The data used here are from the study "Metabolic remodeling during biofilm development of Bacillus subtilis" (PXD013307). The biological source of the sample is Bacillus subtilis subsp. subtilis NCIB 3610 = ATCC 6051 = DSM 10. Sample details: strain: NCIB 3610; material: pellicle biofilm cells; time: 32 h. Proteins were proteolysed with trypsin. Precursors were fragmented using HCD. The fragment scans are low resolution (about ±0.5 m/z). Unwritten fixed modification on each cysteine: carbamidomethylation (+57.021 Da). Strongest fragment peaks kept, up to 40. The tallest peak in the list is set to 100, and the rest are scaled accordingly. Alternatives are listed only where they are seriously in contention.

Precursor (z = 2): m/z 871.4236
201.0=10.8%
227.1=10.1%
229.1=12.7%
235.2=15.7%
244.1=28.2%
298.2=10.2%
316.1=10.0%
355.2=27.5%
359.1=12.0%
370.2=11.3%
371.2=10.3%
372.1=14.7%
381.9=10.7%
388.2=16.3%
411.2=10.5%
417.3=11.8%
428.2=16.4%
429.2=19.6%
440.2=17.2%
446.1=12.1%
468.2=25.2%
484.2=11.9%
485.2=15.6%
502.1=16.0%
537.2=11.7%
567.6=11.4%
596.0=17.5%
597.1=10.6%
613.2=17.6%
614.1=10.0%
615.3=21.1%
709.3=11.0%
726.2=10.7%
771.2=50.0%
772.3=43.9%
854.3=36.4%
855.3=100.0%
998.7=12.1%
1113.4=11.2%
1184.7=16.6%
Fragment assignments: 537.2 (y4), 771.2 (y6), 244.1 (b2), 359.1 (b3), 446.1 (b4), 372.1 (y3-H2O), 227.1 (b2-NH3), 428.2 (b4-H2O), 429.2 (b4-NH3), 613.2 (b6-NH3)
Likeliest peptide: DQDSLADIIPHFQDK 90%
Elemental formula: C76H116N20O27
Theoretical neutral mass: 1740.8319 Da
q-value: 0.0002
From protein: Small ribosomal subunit biogenesis GTPase RsgA (rsgA, O34530)
Protein positions: 151-165
Species: Bacillus subtilis
Measured neutral mass: 1740.833 Da